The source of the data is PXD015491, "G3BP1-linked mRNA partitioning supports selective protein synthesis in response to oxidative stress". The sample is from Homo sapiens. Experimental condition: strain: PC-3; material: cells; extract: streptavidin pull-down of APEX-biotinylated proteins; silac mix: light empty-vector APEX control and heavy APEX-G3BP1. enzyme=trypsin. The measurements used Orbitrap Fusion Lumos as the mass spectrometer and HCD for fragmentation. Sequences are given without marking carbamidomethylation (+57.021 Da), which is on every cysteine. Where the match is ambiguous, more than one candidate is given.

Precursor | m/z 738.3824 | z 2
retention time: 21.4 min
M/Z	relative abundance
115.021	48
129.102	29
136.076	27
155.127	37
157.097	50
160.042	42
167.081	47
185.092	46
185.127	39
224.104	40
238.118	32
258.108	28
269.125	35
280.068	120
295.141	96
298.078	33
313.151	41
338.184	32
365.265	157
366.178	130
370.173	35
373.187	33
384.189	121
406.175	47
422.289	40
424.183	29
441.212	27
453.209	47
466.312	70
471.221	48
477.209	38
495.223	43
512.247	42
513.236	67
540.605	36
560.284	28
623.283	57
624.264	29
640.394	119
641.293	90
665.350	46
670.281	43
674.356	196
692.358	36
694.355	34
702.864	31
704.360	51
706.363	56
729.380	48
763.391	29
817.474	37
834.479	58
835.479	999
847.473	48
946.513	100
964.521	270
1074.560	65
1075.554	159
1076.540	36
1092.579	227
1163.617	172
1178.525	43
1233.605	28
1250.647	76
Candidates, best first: {"AGPSAQEPGSQTPLK(+8)": "secure, 99%"}
Chemical formula: C56[13C]6H102N16[15N]2O23
Share of listed intensity explained: 72%
Bonds covered: 10 of 14
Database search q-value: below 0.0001
Protein match: C-Jun-amino-terminal kinase-interacting protein 4 (SPAG9, O60271)
Residues: 1253-1267
Species: Homo sapiens
Fragment assignments: 155.13: y1+, 157.10: internal PS-CO, 167.08: internal PS-H2O, 185.09: internal PS, 258.11: internal QE, 295.14: b4-H2O+, 313.15: b4+, 365.27: y3+, 366.18: b5-H2O+, 370.17: internal PGSQ, 384.19: b5+, 466.31: y4+, 471.22: internal PGSQT, 495.22: b6-NH3+, 512.25: b6+, 623.28: b7-H2O+, 624.26: b7-NH3+, 641.29: b7+, 665.35: y13-H2O++, 674.36: y13++, 694.36: y14-NH3++, 702.86: y14++, 729.38: parent-H2O++, 817.47: y8-H2O+, 835.48: y8+, 946.51: y9-H2O+, 964.52: y9+, 1074.56: y10-H2O+, 1075.55: y10-NH3+, 1092.58: y10+, 1163.62: y11+, 1250.65: y12+